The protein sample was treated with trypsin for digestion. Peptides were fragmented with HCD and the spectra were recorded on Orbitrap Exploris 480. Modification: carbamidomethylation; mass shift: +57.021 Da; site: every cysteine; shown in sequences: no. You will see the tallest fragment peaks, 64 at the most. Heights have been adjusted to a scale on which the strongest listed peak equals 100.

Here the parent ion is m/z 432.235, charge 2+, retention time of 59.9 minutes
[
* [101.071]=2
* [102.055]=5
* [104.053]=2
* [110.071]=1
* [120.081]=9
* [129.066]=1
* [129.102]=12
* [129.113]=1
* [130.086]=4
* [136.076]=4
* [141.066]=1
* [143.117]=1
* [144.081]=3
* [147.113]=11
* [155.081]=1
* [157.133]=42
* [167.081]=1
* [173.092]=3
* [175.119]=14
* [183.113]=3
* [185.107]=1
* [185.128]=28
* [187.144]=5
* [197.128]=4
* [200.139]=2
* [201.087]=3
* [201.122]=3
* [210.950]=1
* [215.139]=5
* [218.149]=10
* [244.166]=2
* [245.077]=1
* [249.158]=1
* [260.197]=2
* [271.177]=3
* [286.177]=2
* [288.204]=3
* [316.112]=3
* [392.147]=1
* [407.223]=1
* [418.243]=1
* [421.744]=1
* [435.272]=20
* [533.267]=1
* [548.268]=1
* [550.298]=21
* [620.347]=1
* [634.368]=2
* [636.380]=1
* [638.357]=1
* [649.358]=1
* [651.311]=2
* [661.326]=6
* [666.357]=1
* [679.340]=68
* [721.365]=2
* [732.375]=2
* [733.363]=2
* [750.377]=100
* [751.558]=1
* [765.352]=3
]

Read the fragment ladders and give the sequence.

For precursor m/z 432.235 and charge 2+: neutral mass 862.455 Da.

Here is the y series, read from the C-terminus and starting from water plus a proton (19.018):
y1 175.119: +156.101 = R
y2 288.204: +113.085 = L/I
y3 435.272: +147.068 = F
y4 550.298: +115.026 = D
y5 679.340: +129.042 = E
y6 750.377: +71.037 = A
Subtract the last y ion from the whole peptide (MH+): 113.09 = L/I

Calculated mass 862.455 Da; matched peptide IAEDFLR. Caveat: nothing in these steps tells L from I.

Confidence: 99%
Matched peaks:
750.38	y6
679.34	y5
157.13	a2
185.13	b2
550.30	y4
435.27	y3
175.12	y1
120.08	immonium F
661.33	y5-H2O
102.06	immonium E
271.18	y2-NH3
173.09	int(AE-CO)
288.20	y2
316.11	int(AED)
201.09	int(AE)
286.18	a3
392.15	int(EDF)
418.24	y3-NH3
245.08	int(ED)
533.27	y4-NH3
129.11	immonium R